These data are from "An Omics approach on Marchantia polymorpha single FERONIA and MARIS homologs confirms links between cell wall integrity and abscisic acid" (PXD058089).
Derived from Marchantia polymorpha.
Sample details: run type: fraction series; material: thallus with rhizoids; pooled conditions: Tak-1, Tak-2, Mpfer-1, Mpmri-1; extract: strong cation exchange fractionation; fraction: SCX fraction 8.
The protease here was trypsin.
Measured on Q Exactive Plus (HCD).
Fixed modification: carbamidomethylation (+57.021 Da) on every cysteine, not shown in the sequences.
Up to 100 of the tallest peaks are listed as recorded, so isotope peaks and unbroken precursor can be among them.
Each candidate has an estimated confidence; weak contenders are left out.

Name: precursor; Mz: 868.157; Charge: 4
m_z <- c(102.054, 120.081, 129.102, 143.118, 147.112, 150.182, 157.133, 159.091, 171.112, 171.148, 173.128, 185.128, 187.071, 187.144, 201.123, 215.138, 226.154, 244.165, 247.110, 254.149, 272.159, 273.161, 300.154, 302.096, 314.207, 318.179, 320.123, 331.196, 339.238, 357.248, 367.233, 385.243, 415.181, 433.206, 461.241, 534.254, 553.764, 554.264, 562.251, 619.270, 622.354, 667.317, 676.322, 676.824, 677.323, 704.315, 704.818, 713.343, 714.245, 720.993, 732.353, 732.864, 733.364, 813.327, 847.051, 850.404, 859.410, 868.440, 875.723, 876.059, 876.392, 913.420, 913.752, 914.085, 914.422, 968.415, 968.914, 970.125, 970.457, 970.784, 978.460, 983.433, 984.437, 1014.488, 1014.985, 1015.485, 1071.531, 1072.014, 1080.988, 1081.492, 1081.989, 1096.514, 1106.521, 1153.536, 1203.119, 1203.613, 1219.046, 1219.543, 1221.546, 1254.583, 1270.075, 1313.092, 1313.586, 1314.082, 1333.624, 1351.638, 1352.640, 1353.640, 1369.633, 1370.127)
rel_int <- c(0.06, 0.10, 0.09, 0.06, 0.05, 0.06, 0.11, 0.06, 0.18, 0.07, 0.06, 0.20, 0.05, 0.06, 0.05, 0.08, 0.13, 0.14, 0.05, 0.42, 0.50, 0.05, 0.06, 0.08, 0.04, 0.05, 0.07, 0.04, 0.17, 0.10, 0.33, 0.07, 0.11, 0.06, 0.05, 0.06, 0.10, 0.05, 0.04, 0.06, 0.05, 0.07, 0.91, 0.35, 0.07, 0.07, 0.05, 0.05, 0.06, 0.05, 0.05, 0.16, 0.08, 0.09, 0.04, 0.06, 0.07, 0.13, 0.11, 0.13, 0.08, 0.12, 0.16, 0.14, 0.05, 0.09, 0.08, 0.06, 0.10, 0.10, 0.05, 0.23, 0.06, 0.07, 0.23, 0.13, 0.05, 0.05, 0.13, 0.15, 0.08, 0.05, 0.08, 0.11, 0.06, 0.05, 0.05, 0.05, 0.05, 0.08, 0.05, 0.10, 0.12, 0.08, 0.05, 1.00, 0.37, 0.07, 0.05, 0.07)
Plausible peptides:
- LGEDFGIISTFEPKPMQGDWN[Deamidated]GAGAHTNYSTK, probability 99%
Formula: C154H225N39O51S
Monoisotopic mass: 3468.5932 Da
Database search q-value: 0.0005
Identified fragments: a3 = 272.159, b2 = 171.112, y25+++ iso1 = 913.752, y20++ iso1 = 1081.492, y25+++ iso2 = 914.085, y20++ = 1080.988, y24+++ iso1 = 876.059, y24++ iso1 = 1313.586, y25+++ = 913.420, b4 = 415.181, y24+++ = 875.723, y27+++ iso1 = 970.457, y11++ = 553.764, y27+++ iso2 = 970.784, y24++ = 1313.092, immonium F = 120.081, y1-H2O = 129.102, y18++ = 968.415, y24++ iso2 = 1314.082, y20++ iso2 = 1081.989, y24+++ iso2 = 876.392, int(GED) = 302.096, y11 = 1106.521, y18++ iso1 = 968.914, int(DFG) = 320.123, y13++ = 704.315, y25++ iso1 = 1370.127, b6 = 619.270, a2 = 143.118, a5 = 534.254, b3 = 300.154, immonium W = 159.091, y27+++ = 970.125, int(DFGI) = 433.206, y7 = 850.404, immonium E = 102.054, y22++ iso1 = 1219.543, a3 iso1 = 273.161, y11++ iso1 = 554.264, y1 = 147.112, y9 = 978.460, y22++ = 1219.046, y12 = 1221.546, b7 = 732.353, int(FGI) = 318.179, y25++ = 1369.633, y25+++ iso3 = 914.422, y6 = 713.343, y20+++ = 720.993, y13++ iso1 = 704.818, int(IIS) = 314.207, b5 = 562.251